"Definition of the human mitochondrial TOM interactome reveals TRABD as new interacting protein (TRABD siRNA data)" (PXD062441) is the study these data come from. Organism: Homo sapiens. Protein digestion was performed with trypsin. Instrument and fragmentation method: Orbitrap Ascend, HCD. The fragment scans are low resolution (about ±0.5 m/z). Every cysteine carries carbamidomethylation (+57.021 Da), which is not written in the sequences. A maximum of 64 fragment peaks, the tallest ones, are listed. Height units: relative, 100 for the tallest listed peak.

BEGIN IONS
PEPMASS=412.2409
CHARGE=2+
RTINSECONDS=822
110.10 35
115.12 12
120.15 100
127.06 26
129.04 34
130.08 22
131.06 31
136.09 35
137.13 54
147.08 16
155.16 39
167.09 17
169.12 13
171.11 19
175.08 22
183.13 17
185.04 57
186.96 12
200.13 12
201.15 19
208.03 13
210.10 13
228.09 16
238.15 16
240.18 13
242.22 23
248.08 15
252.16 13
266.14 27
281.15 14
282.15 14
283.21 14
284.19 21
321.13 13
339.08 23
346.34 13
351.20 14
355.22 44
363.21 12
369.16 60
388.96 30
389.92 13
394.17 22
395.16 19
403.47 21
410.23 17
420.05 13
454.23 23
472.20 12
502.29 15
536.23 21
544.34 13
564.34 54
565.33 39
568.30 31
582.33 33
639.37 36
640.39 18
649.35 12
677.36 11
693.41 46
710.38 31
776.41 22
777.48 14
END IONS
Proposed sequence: LQQVAEK[Label:13C(6)15N(2)]
Confidence in the match: 99%
Modified residues: a heavy SILAC label on K7 | Chemical formula: C29[13C]6H62N8[15N]2O12 | Share of listed intensity explained: 20% | Bonds covered: 6 of 6 | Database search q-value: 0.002 | Species: Homo sapiens | Neutral mass: 822.467 Da | Stretches of unproven order: none
Annotated peaks: 137.13: y1-H2O, 355.22: y3, 155.16: y1, 582.33: y5, 710.38: y6, 266.14: y2-H2O, 454.23: y4, 242.22: b2, 403.47: precursor-H2O++, 284.19: y2